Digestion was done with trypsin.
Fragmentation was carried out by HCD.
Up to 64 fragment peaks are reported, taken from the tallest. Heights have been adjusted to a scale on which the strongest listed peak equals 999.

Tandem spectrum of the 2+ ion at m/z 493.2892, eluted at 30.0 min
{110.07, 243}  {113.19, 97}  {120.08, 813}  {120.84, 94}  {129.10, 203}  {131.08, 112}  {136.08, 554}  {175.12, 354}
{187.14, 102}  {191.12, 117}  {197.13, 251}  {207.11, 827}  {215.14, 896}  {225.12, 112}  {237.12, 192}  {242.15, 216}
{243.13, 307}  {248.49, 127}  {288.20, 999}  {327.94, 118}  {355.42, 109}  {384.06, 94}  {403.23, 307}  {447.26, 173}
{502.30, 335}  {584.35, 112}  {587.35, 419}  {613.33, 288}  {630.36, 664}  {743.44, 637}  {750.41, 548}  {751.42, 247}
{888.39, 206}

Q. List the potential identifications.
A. ELLQVDLR, 99%

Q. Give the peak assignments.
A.
175.12	y1
288.20	y2
403.23	y3
502.30	y4
630.36	y5
743.44	y6
243.13	b2
613.33	y5-NH3
225.12	b2-H2O
215.14	a2
242.15	LQ internal